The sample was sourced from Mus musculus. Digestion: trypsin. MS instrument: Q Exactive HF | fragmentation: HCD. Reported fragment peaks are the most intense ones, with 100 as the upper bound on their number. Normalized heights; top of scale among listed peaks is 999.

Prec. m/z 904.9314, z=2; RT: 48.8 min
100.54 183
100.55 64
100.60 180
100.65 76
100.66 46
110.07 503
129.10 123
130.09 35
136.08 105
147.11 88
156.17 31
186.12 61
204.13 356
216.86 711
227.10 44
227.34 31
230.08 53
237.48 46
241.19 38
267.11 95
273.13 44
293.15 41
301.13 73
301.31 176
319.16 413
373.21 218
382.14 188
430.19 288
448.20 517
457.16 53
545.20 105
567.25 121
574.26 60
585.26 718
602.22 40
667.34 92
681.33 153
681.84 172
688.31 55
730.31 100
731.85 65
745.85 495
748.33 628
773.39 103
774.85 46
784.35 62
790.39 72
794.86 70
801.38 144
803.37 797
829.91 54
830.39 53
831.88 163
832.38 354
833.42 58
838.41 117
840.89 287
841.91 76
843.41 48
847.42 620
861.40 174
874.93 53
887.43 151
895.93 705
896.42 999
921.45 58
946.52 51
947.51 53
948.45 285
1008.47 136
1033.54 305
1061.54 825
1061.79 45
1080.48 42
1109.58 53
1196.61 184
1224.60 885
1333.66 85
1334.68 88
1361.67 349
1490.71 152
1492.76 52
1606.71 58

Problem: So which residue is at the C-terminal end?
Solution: Lysine, symbol K.

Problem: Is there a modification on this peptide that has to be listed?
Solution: None to report.

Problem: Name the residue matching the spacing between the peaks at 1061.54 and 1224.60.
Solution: Observed 163.06, residue mass 163.06, matched to tyrosine (Y).

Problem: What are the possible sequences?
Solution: DNSTRNIFIYHEDGK, 99%

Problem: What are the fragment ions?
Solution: 147.11 y1, 204.13 y2, 319.16 y3, 448.20 y4, 585.26 y5, 748.33 y6, 861.40 y7, 1008.47 y8, 1492.76 y12, 847.42 y14^2+, 230.08 b2, 574.26 b5, 688.31 b6, 801.38 b7, 948.45 b8, 1061.54 b9, 1224.60 b10, 1361.67 b11, 681.33 b11^2+, 1490.71 b12, 745.85 b12^2+, 803.37 b13^2+, 831.88 b14^2+, 129.10 y1-18, 130.09 y1-17, 186.12 y2-18, 430.19 y4-18, 567.25 y5-18, 730.31 y6-18, 843.41 y7-18, 838.41 y14-18^2+, 784.35 b7-17, 794.86 b13-17^2+, 773.39 a7, 1033.54 a9, 1196.61 a10, 1333.66 a11, 895.93 prec-18^2+, 896.42 prec-17^2+, 267.11 int. HE, 273.13 int. YH-28, 301.13 int. YH, 382.14 int. HED, 545.20 int. YHED, 110.07 immonium H, 136.08 immonium Y